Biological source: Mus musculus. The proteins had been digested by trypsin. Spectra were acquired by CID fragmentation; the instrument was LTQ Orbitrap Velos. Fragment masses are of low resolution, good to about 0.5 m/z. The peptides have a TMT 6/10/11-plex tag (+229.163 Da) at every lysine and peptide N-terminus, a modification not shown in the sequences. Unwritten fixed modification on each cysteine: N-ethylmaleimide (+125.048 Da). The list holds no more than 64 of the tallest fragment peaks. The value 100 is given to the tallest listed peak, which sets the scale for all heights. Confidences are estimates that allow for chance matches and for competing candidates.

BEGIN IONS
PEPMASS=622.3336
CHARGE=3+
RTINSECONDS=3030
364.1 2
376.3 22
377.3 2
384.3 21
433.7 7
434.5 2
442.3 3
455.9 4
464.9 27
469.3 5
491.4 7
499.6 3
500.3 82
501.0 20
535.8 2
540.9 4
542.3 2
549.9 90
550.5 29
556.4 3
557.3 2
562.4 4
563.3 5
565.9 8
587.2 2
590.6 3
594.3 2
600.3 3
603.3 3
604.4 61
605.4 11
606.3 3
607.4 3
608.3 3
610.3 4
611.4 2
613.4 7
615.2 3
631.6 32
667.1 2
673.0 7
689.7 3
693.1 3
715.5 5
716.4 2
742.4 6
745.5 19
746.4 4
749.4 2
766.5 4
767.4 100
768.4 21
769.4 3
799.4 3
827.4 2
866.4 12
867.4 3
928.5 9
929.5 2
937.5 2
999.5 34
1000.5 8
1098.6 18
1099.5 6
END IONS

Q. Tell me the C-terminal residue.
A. Lysine, K.

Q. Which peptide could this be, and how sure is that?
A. LVNADGEAVYCK
How sure: 0.90
Competing matches: none

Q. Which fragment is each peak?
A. 376.3 -> y1 | 377.3 -> y1 isotope | 384.3 -> y3^2+ | 442.3 -> b2 | 464.9 -> b7^2+ | 500.3 -> b8^2+ | 549.9 -> b9^2+ | 556.4 -> b3 | 562.4 -> y7^2+ | 604.4 -> y2 | 605.4 -> y2 isotope | 631.6 -> b10^2+ | 742.4 -> b5 | 745.5 -> b11^2+ | 749.4 -> y3-H2O | 767.4 -> y3 | 768.4 -> y3 isotope | 799.4 -> b6 | 866.4 -> y4 | 867.4 -> y4 isotope | 928.5 -> b7 | 929.5 -> b7 isotope | 937.5 -> y5 | 999.5 -> b8 | 1000.5 -> b8 isotope | 1098.6 -> b9 | 1099.5 -> b9 isotope

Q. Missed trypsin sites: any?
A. No.

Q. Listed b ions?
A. b2, b3, b5, b6, b7, b8, b9, b10 and b11.